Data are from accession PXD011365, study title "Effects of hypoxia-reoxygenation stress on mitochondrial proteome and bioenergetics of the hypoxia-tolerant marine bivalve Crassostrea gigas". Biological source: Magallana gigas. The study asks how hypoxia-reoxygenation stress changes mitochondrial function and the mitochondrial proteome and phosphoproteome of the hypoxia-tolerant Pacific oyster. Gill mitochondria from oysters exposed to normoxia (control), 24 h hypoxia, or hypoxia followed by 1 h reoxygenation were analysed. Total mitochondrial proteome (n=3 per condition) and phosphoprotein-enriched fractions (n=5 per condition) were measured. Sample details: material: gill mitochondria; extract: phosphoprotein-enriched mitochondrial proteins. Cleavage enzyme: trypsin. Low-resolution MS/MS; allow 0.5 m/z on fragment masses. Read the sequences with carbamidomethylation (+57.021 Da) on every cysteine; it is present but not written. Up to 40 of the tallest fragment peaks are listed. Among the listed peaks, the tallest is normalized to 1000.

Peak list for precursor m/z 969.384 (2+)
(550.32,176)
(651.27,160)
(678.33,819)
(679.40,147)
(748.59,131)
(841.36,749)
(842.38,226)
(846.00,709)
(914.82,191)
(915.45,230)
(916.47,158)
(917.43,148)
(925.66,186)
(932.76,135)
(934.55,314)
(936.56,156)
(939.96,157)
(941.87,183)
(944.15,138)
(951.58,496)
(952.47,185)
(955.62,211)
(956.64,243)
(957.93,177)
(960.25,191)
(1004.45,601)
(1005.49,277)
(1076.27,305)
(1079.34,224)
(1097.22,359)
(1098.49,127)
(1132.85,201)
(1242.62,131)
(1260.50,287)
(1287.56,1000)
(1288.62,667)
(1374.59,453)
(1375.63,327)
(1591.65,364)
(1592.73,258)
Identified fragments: 550.32 is y4, 678.33 is y6 +GA, 841.36 is y7 +Y, 1004.45 is y8 +Y, 1287.56 is y10 +PW, 1374.59 is y11 +S, 1591.65 is y13 +GC, 846.00 is y14++ +V, 651.27 is b6, 934.55 is b8 +PW, 1260.50 is b10 +YY, 1079.34 is b9-H2O, 960.25 is parent-H2O++, 679.40 is y6 iso1, 842.38 is y7 iso1, 1005.49 is y8 iso1, 1288.62 is y10 iso1, 1375.63 is y11 iso1, 1592.73 is y13 iso1
Best hit: SCVGCSPWYYGANCEK (secure)
Mods: only the fixed ones | Theoretical neutral mass: 1936.7542 Da | Matched intensity: 65% | Neutral mass: 1936.753 Da